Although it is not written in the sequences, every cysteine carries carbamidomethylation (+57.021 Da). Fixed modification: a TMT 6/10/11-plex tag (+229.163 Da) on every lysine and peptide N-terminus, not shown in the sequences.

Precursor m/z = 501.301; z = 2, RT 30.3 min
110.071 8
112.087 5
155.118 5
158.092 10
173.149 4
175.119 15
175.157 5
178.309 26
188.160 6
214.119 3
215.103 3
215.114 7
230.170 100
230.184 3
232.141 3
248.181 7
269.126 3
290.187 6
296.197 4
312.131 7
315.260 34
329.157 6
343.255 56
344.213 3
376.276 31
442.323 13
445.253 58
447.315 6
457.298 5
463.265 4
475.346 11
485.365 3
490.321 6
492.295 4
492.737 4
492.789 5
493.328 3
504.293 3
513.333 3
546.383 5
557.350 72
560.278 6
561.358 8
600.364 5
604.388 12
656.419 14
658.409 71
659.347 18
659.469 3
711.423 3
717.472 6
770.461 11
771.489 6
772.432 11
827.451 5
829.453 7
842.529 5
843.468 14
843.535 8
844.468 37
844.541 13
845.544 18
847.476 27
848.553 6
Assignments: 230.170 cleaved tag, 557.350 b3, 445.253 y4, 343.255 b1, 315.260 a1, 659.347 y6, 175.119 y1, 656.419 b4, 442.323 b2, 770.461 b5, 158.092 y1-NH3, 215.114 y2-NH3, 329.157 y3-NH3, 560.278 y5, 492.789 parent-NH3++, 112.087 Imm-R-NH3, 492.295 parent-H2O++, 232.141 y2
Likeliest peptide: IVDVNGR
How sure: 0.99
Molecular formula: C40[13C]4H77N12[15N]O13
Explained intensity: 49%
Precursor neutral mass: 1000.587 Da
Stretches of unproven order: none

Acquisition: Sample origin: Arabidopsis thaliana. Conditions of this sample: strain: Col-4; material: seedlings; genotype: wild type; medium: half-strength Murashige and Skoog, 1% sucrose, agar; fraction: 5. The enzyme used for digestion was trypsin. These are HCD spectra acquired on Orbitrap Fusion Lumos.